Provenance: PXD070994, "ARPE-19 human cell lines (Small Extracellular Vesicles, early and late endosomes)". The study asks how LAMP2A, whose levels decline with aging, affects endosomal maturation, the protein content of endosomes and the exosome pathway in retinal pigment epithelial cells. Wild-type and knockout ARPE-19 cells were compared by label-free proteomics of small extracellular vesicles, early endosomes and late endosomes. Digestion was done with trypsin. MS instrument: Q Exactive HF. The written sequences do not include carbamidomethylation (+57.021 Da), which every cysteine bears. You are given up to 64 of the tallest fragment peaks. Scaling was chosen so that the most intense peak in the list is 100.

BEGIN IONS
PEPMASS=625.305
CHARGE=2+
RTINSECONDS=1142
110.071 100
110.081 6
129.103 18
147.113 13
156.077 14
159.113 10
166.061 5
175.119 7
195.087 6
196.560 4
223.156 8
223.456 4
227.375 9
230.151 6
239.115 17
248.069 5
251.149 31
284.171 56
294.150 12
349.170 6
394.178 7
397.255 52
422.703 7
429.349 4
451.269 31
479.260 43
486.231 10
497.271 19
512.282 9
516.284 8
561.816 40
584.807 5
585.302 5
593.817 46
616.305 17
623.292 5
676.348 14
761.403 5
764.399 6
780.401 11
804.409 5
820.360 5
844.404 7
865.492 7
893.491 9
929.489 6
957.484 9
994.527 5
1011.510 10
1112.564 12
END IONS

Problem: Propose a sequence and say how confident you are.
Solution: HTFLQHHSDK
P(correct): 0.99

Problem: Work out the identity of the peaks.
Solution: 147.113 [y1], 349.170 [y3], 486.231 [y4], 623.292 [y5], 1011.510 [y8], 1112.564 [y9], 239.115 [b2], 764.399 [b6], 129.103 [y1-H2O], 616.305 [parent-H2O++], 110.071 [immonium H]